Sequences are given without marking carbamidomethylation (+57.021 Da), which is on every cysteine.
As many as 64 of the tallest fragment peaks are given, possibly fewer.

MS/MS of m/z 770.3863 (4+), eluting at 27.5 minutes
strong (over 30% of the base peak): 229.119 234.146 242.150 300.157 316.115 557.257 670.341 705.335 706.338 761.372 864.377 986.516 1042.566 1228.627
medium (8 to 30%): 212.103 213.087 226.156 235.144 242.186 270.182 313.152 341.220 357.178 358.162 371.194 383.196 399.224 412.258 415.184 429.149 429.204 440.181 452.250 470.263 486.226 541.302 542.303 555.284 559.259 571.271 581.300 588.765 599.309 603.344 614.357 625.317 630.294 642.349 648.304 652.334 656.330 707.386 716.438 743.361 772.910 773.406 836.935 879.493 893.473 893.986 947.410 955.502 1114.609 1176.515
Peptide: [Formyl]-FTDKQSETQTVLQMADLKPKPATEESK [0.35]
Neutral mass: 3077.516 Da
Ion assignments: 234.146 [y2], 300.157 [internal ADL], 341.220 [internal VLQ], 588.765 [b10-H2O^2+], 614.357 [y11^2+], 630.294 [b5-H2O], 648.304 [b5], 707.386 [y13^2+], 743.361 [y7-H2O], 761.372 [y7], 772.910 [y14^2+], 773.406 [b20^3+], 836.935 [y15^2+], 864.377 [b7], 893.473 [y16^2+], 947.410 [b8-H2O], 986.516 [y9], 1114.609 [y10], 1176.515 [b10-H2O]

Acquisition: Material from Nitrospira moscoviensis was analysed. Deep discovery proteomics of the nitrite-oxidizing bacterium Nitrospira moscoviensis grown on nitrite in a membrane bioreactor, to confirm expression of a genome-scale metabolic model. A soluble/whole-cell protein digest was split into 8 high pH reversed-phase fractions, and a membrane protein fraction was digested with five protease schemes; each was injected in duplicate. Experimental condition: strain: M-1; genome: NZ_CP011801.1; material: cells; medium: NOB mineral salts medium with nitrite; setting: membrane bioreactor, steady state; extract: membrane protein fraction (DDM solubilised). The protein sample was treated with trypsin for digestion. Measured on Q Exactive.